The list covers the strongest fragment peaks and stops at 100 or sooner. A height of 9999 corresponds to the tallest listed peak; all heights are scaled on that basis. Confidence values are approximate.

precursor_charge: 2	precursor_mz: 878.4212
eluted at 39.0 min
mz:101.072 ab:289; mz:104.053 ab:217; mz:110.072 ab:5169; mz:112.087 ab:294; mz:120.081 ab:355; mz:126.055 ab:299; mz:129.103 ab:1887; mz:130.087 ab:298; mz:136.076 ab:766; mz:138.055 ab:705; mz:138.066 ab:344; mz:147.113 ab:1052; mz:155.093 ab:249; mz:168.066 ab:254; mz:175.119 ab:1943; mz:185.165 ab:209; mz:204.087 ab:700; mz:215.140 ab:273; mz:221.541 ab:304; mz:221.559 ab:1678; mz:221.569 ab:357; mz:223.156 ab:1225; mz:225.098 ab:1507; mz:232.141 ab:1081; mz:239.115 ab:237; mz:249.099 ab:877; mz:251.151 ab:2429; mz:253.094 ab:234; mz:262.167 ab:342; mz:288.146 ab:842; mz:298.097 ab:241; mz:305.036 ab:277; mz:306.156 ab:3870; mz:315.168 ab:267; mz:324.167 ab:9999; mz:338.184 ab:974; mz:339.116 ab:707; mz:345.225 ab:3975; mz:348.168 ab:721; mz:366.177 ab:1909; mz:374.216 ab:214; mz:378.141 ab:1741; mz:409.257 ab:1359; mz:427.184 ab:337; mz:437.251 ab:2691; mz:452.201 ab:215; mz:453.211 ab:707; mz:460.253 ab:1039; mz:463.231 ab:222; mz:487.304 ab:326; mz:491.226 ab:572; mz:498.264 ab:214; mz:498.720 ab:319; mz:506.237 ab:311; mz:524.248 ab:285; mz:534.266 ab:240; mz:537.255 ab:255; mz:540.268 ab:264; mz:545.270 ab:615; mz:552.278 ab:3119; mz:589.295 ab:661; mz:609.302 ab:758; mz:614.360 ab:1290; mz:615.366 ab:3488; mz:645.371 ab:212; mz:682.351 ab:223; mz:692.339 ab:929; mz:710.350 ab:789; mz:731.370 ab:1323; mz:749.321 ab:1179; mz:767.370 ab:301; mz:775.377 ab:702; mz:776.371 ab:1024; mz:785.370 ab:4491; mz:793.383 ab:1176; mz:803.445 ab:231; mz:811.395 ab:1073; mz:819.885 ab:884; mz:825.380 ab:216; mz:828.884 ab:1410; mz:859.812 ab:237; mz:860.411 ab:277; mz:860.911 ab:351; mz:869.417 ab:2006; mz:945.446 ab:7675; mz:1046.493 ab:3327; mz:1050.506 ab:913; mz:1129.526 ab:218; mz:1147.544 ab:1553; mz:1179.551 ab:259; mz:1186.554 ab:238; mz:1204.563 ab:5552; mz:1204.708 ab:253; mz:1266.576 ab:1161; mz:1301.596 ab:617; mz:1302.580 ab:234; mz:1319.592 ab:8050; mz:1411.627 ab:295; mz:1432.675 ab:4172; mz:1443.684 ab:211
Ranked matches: {"VSHLDGTTPVC(cam)EDIGR": "99%"}
Formula: C72H118N22O27S; Monoisotopic mass: 1754.8257 Da; Bonds covered: 14 of 15; Species: Homo sapiens
Interpreted peaks:
* 110.072 = imm H
* 112.087 = imm R-NH3
* 175.119 = y1
* 223.156 = internal-HL-CO
* 225.098 = internal-SH
* 232.141 = y2
* 251.151 = internal-HL
* 306.156 = b3-H2O
* 324.167 = b3
* 338.184 = internal-SHL
* 345.225 = y3
* 366.177 = internal-HLD
* 409.257 = a4
* 437.251 = b4
* 453.211 = internal-SHLD
* 460.253 = y4
* 534.266 = b5-H2O
* 552.278 = b5
* 589.295 = y5
* 609.302 = b6
* 682.351 = a7
* 692.339 = b7-H2O
* 710.350 = b7
* 749.321 = y6
* 776.371 = y14-H2O++
* 785.370 = y14++
* 793.383 = b8-H2O
* 811.395 = b8
* 819.885 = y15-H2O++
* 828.884 = y15++
* 869.417 = precursor-H2O++
* 945.446 = y8
* 1046.493 = y9
* 1129.526 = y10-H2O
* 1147.544 = y10
* 1186.554 = y11-H2O
* 1204.563 = y11
* 1319.592 = y12
* 1411.627 = b13
* 1432.675 = y13

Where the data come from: Sampled organism(s): Homo sapiens. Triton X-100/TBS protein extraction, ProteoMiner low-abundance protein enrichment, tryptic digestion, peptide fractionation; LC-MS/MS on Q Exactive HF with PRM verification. Conditions of this sample: material: kidney tissue; method: LC-MS/MS, Q Exactive HF. Fragmentation: HCD.